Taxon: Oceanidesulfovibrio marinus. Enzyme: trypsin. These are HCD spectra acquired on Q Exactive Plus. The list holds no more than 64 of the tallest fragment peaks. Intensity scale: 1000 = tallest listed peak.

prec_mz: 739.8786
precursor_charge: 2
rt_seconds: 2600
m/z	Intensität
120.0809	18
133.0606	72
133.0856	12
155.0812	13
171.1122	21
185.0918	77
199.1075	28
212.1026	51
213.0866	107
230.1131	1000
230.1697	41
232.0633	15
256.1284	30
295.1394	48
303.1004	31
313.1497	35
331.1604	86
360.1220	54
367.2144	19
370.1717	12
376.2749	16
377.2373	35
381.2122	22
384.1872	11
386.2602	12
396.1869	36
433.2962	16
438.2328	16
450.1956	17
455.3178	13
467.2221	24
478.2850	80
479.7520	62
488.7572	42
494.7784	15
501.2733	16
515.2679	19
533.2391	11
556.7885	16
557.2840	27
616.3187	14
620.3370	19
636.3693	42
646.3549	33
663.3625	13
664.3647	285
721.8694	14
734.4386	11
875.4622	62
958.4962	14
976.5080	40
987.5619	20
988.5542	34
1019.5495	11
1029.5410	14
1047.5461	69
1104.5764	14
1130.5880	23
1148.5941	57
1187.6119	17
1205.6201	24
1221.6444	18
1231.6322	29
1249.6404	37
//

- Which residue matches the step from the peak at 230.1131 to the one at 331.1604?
  Gap of 101.0473 observed, consistent with residue mass 101.0477 for threonine (T).

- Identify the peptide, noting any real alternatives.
    [TMT6plex]-FTWPNTATTPN [99%]

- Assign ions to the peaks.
  120.0809 imm(F), 133.0606 y1, 171.1122 internal-TP-CO, 199.1075 internal-TP, 212.1026 y2-H2O, 213.0866 y2-NH3, 230.1131 y2, 230.1697 intact tag, 313.1497 y3-H2O, 331.1604 y3, 377.2373 b1, 384.1872 internal-PNTA, 478.2850 b2, 636.3693 a3, 646.3549 b3-H2O, 664.3647 b3, 875.4622 b5, 958.4962 b6-H2O, 976.5080 b6, 1019.5495 a7, 1029.5410 b7-H2O, 1047.5461 b7, 1130.5880 b8-H2O, 1148.5941 b8, 1221.6444 a9, 1231.6322 b9-H2O, 1249.6404 b9

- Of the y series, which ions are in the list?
  y1, y2 and y3.

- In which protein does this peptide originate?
  2Fe-2S iron-sulfur cluster binding domain-containing protein (E8L03_11880, A0ABX6NH41), residues 681 to 691; it is shared, with other genes numbering 1.

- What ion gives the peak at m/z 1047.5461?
  m/z 1047.5461 represents b7, namely the first 7 residues (FTWPNTA), charge 1+.

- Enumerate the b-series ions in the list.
  b1, b2, b3, b5, b6, b7, b8 and b9.